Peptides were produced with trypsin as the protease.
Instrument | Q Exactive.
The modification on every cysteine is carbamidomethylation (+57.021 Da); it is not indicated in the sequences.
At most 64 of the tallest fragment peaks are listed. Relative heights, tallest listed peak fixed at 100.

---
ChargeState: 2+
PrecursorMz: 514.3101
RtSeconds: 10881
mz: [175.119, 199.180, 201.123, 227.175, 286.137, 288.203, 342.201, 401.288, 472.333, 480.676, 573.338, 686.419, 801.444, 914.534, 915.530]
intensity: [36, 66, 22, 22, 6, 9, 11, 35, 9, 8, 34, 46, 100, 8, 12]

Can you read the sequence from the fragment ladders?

Precursor record: m/z 514.3101 | charge 2+ | neutral mass 1026.606 Da.

In the y series, reading runs from the C-terminus and begins at water plus a proton (19.018):
y1 175.119: +156.101 = R
y2 288.203: +113.084 = L/I
y3 401.288: +113.085 = L/I
y5 573.338: +172.050 = a mass that would fit D + G
y6 686.419: +113.081 = L/I
y7 801.444: +115.025 = D
y8 914.534: +113.090 = L/I
MH+ minus the last y ion: 113.08 = L/I

From a start of one proton (1.007), the b ions read from the N-terminal end:
b2 227.175: +226.168 = possibly L/I + L/I
b3 342.201: +115.026 = D

Result: LLDL<172.050>LLR, incomplete where a mass is shown. L is written for L/I.

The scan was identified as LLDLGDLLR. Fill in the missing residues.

The gap of 172.050 is GD, calculated 172.048.
Its calculated mass is 1026.607 Da, and the precursor gives 1026.606.

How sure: very strong
Labelled peaks:
- y1, 175.119
- y2, 288.203
- y3, 401.288
- y5, 573.338
- y6, 686.419
- y7, 801.444
- y8, 914.534
- b2, 227.175
- b3, 342.201
- a2, 199.180
- DLG internal, 286.137